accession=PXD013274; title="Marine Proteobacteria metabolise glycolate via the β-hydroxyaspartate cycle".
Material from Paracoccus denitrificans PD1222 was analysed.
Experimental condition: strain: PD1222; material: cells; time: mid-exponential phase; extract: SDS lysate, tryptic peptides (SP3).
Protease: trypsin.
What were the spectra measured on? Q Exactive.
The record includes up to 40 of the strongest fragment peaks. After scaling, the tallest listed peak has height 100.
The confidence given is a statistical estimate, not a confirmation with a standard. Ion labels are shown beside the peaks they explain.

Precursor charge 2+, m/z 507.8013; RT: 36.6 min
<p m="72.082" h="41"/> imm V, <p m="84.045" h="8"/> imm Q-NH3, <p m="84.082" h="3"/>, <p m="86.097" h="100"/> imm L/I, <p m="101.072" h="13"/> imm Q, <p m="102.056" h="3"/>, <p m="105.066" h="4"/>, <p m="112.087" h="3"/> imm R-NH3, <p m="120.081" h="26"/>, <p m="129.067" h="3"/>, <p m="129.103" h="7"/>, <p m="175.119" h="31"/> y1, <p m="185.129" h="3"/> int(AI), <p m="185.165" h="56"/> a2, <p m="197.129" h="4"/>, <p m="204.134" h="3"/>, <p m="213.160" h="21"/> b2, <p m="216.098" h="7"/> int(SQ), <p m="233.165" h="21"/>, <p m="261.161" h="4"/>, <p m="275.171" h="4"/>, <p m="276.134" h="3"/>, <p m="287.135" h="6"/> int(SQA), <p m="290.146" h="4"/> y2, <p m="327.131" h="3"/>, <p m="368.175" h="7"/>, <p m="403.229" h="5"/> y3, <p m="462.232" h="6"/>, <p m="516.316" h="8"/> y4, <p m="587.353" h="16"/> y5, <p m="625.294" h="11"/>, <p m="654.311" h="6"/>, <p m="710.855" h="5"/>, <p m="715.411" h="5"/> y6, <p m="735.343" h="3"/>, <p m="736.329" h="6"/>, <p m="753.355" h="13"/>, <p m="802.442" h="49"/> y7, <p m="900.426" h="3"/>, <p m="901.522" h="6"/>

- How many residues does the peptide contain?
  Residues: 9.

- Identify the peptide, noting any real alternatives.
  IVSQAIIDR [confident, 99%]
Likely co-fragmented peptide: LFQYTADR, 2+, precursor 507.26. Ions: b2 261.161, y4 462.232, y5 625.294, y6 753.355, y7 900.426